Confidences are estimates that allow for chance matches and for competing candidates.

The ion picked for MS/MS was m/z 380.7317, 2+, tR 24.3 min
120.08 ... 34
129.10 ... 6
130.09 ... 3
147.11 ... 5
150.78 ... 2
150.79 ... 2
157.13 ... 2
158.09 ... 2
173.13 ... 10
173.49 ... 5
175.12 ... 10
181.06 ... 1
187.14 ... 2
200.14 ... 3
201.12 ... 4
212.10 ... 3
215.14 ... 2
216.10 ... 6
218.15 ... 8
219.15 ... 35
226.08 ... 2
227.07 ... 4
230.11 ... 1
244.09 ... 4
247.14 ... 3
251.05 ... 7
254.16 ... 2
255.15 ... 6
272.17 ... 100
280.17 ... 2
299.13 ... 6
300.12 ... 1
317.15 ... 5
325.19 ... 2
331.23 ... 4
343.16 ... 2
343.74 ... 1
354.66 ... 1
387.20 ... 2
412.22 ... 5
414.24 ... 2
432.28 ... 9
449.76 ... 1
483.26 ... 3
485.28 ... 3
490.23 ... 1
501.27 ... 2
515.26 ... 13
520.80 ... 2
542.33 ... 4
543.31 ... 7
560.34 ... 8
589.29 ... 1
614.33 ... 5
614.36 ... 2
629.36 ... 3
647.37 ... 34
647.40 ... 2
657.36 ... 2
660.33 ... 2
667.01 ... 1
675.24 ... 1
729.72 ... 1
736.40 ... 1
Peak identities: 129.10: y1-H2O; 130.09: y1-NH3; 147.11: y1; 173.13: a2; 200.14: y2-H2O; 201.12: b2; 218.15: y2; 299.13: SQT-H2O internal; 317.15: SQT internal; 331.23: y3; 412.22: b4-H2O; 414.24: QTLA internal; 432.28: y4; 542.33: y5-H2O; 543.31: b5; 560.34: y5; 629.36: y6-H2O; 647.37: y6
Candidate peptides:
1. LSQTLAK [99%]
Mods: none; Error: -0.3 ppm; Cleavages seen: 6 of 6; Taxon: Chlamydomonas reinhardtii; Measured neutral mass: 759.449 Da

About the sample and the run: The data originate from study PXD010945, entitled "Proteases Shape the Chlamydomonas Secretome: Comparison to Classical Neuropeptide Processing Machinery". This sample is of Chlamydomonas reinhardtii origin. Recorded for this sample: material: soluble secretome of mating gametes; extract: SDS-PAGE gel slice, tryptic digest. Digestion of the proteins employed trypsin. Spectrometer: Orbitrap Fusion.